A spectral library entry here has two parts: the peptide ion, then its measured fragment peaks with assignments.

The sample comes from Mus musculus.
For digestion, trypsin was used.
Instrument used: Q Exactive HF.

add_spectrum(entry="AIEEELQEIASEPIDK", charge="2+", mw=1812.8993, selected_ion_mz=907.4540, data={136.076: 6, 147.113: (8, "y1"), 157.133: (25, "a2"), 185.129: (13, "b2"), 186.087: 13, 199.108: (10, "int(EP-CO)"), 213.086: 6, 215.139: (9, "int(IE-CO)"), 227.103: (20, "int(EP)"), 241.082: (14, "int(EE-H2O)"), 242.150: (8, "int(LQ)"), 243.133: (9, "int(IE)"), 259.092: (14, "int(EE)"), 262.139: (24, "y2"), 300.128: 15, 314.172: (7, "b3"), 326.171: (20, "int(PID)"), 370.123: (8, "int(EEE-H2O)"), 371.192: (10, "int(ELQ)"), 388.134: (11, "int(EEE)"), 425.201: (8, "b4-H2O"), 443.215: (6, "b4"), 472.277: (85, "y4"), 572.255: (8, "b5"), 670.388: 16, 688.350: (21, "y6"), 759.388: (29, "y7"), 769.460: 13, 872.474: (20, "y8"), 885.468: 9, 942.433: (6, "b8"), 983.497: (7, "y9-H2O"), 995.551: 100, 1001.519: (22, "y9"), 1112.547: (15, "y10-NH3"), 1129.575: (9, "y10"), 1158.612: 35, 1242.657: (10, "y11"), 1271.694: 27, 1399.755: 14})
Reliability: confident

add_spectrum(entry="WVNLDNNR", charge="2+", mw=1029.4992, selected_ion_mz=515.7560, data={72.081: (6, "imm(V)"), 84.045: 11, 84.081: 5, 86.097: (47, "imm(L/I)"), 88.040: (4, "imm(D)"), 102.055: 9, 129.102: 15, 130.065: 16, 132.081: 14, 158.092: (6, "y1-NH3"), 170.060: 33, 175.119: (65, "y1"), 186.128: 21, 187.086: 13, 213.139: 13, 225.124: 4, 228.134: (18, "int(NL)"), 241.134: 47, 258.114: 6, 258.160: (54, "a2"), 269.129: 6, 271.178: 25, 280.098: 5, 286.156: (5, "b2"), 289.161: (13, "y2"), 303.843: 9, 317.175: 59, 341.219: 4, 403.205: (31, "y3"), 455.300: 6, 472.324: 100, 498.303: 38, 518.234: (19, "y4"), 631.319: (16, "y5"), 728.323: 7, 745.359: (79, "y6"), 760.099: 5, 788.390: 9, 844.426: (23, "y7"), 951.460: 5})
Reliability: confident